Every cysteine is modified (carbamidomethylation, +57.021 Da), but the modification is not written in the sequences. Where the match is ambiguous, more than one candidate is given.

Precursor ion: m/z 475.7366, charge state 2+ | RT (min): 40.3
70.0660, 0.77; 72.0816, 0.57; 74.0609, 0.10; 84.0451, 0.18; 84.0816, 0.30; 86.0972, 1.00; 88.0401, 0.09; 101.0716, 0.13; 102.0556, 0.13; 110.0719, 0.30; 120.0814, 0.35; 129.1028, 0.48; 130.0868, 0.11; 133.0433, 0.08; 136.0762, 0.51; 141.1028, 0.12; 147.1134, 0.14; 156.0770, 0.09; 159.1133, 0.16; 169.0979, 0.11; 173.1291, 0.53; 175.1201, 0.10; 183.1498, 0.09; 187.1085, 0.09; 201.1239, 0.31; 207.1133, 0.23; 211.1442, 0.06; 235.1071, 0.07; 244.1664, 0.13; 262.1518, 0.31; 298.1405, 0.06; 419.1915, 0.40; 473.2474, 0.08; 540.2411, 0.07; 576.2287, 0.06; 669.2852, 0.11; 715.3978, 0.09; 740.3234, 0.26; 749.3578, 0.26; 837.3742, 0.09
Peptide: LPAEYDSR
Match probability: 99%
Other contenders: none in contention
PTMs: none | Chemical formula: C41H63N11O15 | Bond coverage: 6 of 7 | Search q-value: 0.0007 | Order not fixed by the main ion series: Y5-D6
Labelled peaks:
  70.07 imm P
  84.05 imm E-H2O
  86.10 imm L/I
  88.04 imm D
  102.06 imm E
  136.08 imm Y
  141.10 PA-CO internal
  169.10 PA internal
  175.12 y1
  183.15 a2
  211.14 b2
  262.15 y2
  298.14 PAE internal
  419.19 y7²⁺
  540.24 y4
  576.23 PAEYD internal
  669.29 y5
  740.32 y6
  837.37 y7

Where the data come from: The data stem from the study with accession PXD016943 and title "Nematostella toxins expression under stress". The sample analysed here came from Nematostella vectensis. Experimental condition: material: whole polyps (3 females pooled); strain: North Carolina population; treatment: control (20 °C, normal conditions). Proteins were digested with trypsin. The spectra come from Q Exactive, and fragmentation was by HCD.